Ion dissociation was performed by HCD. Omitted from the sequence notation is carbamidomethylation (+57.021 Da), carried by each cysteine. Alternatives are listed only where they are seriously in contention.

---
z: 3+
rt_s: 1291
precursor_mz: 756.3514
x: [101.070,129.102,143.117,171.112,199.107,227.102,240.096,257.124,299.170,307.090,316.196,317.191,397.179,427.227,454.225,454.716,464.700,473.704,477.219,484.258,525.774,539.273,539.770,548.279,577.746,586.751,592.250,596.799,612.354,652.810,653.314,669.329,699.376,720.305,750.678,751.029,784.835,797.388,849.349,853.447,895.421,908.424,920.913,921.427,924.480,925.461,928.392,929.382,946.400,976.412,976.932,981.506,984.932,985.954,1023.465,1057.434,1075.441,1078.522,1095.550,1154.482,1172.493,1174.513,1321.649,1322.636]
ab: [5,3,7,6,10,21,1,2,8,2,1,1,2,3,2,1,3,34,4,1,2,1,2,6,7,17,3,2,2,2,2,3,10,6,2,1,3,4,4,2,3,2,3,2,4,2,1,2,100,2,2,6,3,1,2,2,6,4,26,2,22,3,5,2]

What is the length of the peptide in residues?
Its length is 22 residues.

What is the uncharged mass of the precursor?
First m/z − 1.00728, then × 3: 2266.032 Da.

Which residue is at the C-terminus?
Arginine [R].

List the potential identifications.
#1 GLQQGKSPGAGNPEPEQDCAAR	0.99

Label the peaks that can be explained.
y8 (946.400), y8²⁺ (473.704), b12 (1095.550), y10 (1172.493), PE internal (227.102), y10²⁺ (586.751), b7 (699.376), PE-CO internal (199.107), b3 (299.170), a2 (143.117), y10-H2O²⁺ (577.746), y9 (1075.441), b2 (171.112), y6 (720.305), b11 (981.506), b12²⁺ (548.279), b14 (1321.649), imm Q (101.070), y7 (849.349), b10 (924.480), b12-NH3 (1078.522), y4 (477.219), y5 (592.250), y15²⁺ (784.835), b4 (427.227), y8-H2O²⁺ (464.700), y18²⁺ (920.913), y19²⁺ (984.932), PGAGN internal (397.179), y9-H2O (1057.434), QQ internal (257.124), b9 (853.447), y8-NH3 (929.382), b14-NH3²⁺ M+1 (653.314), y10-H2O (1154.482), b14-NH3²⁺ (652.810), b12-NH3²⁺ (539.770), p-NH3³⁺ (750.678), b13²⁺ (596.799), y3 (317.191), b12-H2O²⁺ (539.273), y8-H2O (928.392)